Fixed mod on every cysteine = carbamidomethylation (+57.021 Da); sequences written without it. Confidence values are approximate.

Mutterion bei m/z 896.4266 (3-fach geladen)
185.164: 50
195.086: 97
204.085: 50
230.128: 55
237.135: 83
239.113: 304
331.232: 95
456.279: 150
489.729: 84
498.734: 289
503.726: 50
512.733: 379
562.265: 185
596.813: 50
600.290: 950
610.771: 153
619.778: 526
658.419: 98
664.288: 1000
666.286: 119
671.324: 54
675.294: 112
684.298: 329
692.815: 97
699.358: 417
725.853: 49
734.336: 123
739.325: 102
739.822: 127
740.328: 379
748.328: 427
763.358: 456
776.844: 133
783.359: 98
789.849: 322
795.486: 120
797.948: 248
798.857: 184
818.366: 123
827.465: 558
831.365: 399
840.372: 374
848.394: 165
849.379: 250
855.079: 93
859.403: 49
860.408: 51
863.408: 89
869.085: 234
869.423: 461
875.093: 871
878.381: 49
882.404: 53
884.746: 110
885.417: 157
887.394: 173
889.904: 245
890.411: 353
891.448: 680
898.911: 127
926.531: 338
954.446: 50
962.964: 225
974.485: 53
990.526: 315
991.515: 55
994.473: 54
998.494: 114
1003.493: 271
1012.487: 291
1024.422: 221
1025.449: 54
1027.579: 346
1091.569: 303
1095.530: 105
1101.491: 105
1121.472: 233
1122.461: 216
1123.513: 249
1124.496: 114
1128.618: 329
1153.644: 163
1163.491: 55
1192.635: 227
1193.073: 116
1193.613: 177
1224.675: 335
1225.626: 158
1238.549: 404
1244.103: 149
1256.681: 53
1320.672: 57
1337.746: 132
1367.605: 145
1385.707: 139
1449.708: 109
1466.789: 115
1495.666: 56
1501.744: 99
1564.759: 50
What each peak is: 664.29 y5+ | 763.36 y6+ +V | 891.45 y7+ +K | 990.53 y8+ +V | 1091.57 y9+ +T | 1192.64 y10+ +T | 596.81 y10++ | 1320.67 y11+ +Q | 1449.71 y12+ +E | 1564.76 y13+ +D | 974.49 y16++ +FHV | 239.11 b2+ +HT | 740.33 b6+ | 887.39 b7+ +F | 512.73 b8++ +H | 1123.51 b9+ +V | 562.27 b9++ | 1238.55 b10+ +D | 619.78 b10++ | 1367.61 b11+ +E | 684.30 b11++ | 1495.67 b12+ +Q | 748.33 b12++ | 798.86 b13++ +T | 849.38 b14++ +T | 898.91 b15++ +V | 962.96 b16++ +K | 1012.49 b17++ +V | 600.29 y5-CH4SO+ | 699.36 y6-CH4SO+ | 1128.62 y10-CH4SO+ | 1256.68 y11-CH4SO+ | 1385.71 y12-CH4SO+ | 503.73 b8-H2O++ | 610.77 b10-H2O++ | 675.29 b11-H2O++ | 739.33 b12-H2O++ | 739.82 b12-NH3++ | 789.85 b13-H2O++ | 840.37 b14-H2O++ | 889.90 b15-H2O++ | 954.45 b16-NH3++ | 1003.49 b17-H2O++ | 859.40 a7+ | 1095.53 a9+ | 875.09 prec-CH4SO+++ | 890.41 prec-H2O+++ | 237.14 int(HV) | 860.41 a7+ M+1
ID: HTTERDFHVDEQTTVKVPMM(ox)NR
Posterior probability: 60%
Other candidates: HTTERDFHVDEQTTVKVPM(ox)MNR, probability 40%
Localization is not certain.
Source protein: Alpha-1-antiproteinase (SERPINA1, P34955)
Protein's organism: Bos taurus

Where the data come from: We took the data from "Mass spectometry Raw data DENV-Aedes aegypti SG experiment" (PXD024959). Organisms in this study: Aedes aegypti and Dengue virus. Proteins were proteolysed with trypsin.